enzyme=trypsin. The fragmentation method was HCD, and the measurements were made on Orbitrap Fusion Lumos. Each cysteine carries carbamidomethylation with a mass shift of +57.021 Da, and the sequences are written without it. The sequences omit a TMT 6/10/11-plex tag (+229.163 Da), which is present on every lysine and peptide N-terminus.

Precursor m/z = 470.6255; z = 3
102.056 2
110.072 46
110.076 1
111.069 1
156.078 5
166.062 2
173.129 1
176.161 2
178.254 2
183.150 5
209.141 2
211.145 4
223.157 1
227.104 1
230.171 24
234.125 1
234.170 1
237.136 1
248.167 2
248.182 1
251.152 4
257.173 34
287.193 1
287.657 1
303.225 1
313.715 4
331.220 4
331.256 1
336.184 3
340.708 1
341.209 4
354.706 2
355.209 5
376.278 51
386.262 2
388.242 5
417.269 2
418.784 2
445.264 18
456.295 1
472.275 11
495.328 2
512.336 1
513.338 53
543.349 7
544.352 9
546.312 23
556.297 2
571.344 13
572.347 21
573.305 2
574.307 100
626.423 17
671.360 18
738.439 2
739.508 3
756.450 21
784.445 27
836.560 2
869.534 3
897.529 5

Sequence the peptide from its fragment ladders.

Precursor m/z 470.6255 at 3+ works out to 1408.855 Da neutral mass.

Stepping through the y ions from the C-terminus, beginning from water plus a proton (19.018):
y1 376.278: +357.260 = K(+229.16)
y2 513.338: +137.060 = H
y3 626.423: +113.085 = L/I
y4 739.508: +113.085 = L/I
y5 836.560: +97.052 = P
Between the last y ion and the whole peptide (MH+): 573.30 = residues left unassigned

The b ladder begins at 1.007 (a proton) and is read from the N-terminus:
b1 331.220: +330.213 = T with the terminal +229.16
b2 388.242: +57.022 = G
b3 445.264: +57.022 = G
b4 574.307: +129.043 = E
b5 671.360: +97.053 = P
b6 784.445: +113.085 = L/I
b7 897.529: +113.084 = L/I
Gap between the last b ion and the whole peptide (MH+, less water): 494.32 = a gap consistent with H + K(+229.16)

Peptide match TGGEPLLHK; calc. mass 1408.844 Da. The ladders do not distinguish L from I.

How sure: very strong
Fragment assignments: imm(E) at 102.056, imm(H) at 110.072, PL-CO internal at 183.150, PL internal at 211.145, LH-CO internal at 223.157, EP internal at 227.104, cleaved tag at 230.171, LH internal at 251.152, y2++ at 257.173, a1 at 303.225, y3++ at 313.715, b1 at 331.220, y1 at 376.278, b2 at 388.242, a3 at 417.269, y5++ at 418.784, b3 at 445.264, y2-H2O at 495.328, y2 at 513.338, a4 at 546.312, b4-H2O at 556.297, b4 at 574.307, y3 at 626.423, b5 at 671.360, y4 at 739.508, a6 at 756.450, b6 at 784.445, y5 at 836.560, a7 at 869.534, b7 at 897.529